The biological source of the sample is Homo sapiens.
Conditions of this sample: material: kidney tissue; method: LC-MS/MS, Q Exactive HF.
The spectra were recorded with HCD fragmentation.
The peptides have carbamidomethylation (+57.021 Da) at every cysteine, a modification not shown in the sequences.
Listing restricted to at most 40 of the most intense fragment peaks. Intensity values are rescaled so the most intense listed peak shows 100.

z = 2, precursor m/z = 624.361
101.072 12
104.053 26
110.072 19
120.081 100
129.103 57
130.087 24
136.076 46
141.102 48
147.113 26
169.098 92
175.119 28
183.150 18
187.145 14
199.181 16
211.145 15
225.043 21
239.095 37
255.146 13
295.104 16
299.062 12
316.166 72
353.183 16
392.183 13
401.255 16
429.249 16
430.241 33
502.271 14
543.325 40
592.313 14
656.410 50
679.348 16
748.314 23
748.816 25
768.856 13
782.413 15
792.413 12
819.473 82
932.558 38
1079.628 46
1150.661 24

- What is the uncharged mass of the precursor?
  Mass (neutral) 1246.707 Da, computed as (m/z − 1.00728) × 2.

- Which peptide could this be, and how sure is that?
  {"PAFLYLLSAPR": 0.99}

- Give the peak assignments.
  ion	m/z
y1	175.119
y4	430.241
y5	543.325
y6	656.410
y7	819.473
y8	932.558
y9	1079.628
y10	1150.661
b2	169.098
b3	316.166
b4	429.249
b5	592.313
y2-17	255.146
a2	141.102
a4	401.255
imm(F)	120.081
imm(Y)	136.076

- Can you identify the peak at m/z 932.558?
  Ion: y8. m/z: 932.558. Corresponds to the last 8 residues (LYLLSAPR), charge 1+.